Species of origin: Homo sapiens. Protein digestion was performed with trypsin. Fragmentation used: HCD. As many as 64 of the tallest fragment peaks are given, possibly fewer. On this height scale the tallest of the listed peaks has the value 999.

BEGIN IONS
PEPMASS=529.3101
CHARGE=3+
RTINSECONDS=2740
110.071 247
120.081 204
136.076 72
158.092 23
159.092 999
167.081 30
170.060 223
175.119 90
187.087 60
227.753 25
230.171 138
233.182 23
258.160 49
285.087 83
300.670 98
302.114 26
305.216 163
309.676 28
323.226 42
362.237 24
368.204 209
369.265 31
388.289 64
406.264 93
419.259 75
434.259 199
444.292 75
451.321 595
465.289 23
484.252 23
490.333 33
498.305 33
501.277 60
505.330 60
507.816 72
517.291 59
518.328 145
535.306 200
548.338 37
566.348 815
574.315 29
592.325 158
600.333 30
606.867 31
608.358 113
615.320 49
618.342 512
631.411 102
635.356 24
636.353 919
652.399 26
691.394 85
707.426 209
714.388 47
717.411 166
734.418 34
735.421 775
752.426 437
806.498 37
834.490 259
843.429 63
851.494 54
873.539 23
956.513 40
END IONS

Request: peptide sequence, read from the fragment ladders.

The precursor is at m/z 529.3101, its charge is 3+, and its neutral mass is 1584.908 Da.

y fragments, read from the C-terminus, starting with one water and one proton (19.018):
y1 451.321: +432.303 = K(+304.21)
y2 566.348: +115.027 = D
y3 752.426: +186.078 = W
y4 851.494: +99.068 = V
From the final y ion to the whole peptide (MH+): 734.42 = a gap (residues unknown)

In the b series, reading runs from the N-terminus and begins at a proton (1.007):
b1 434.259: +433.252 = E with the terminal +304.21
b2 535.306: +101.047 = T
b3 636.353: +101.047 = T
b4 735.421: +99.068 = V
b5 834.490: +99.069 = V
MH+ - H2O - last b ion: 733.42 = a gap (residues unknown)

Peptide matched to the spectrum: [TMTpro]-ETTVVWDK[TMTpro], computed mass 1584.901 Da.

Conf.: 99%
Peaks accounted for: 451.321 y1 | 566.348 y2 | 752.426 y3 | 851.494 y4 | 434.259 b1 | 535.306 b2 | 636.353 b3 | 735.421 b4 | 834.490 b5 | 548.338 y2-H2O | 734.418 y3-H2O | 368.204 y3-NH3 2+ | 517.291 b2-H2O | 618.342 b3-H2O | 717.411 b4-H2O | 406.264 a1 | 608.358 a3 | 707.426 a4 | 806.498 a5 | 302.114 WD internal | 159.092 W immonium | 305.216 cleaved tag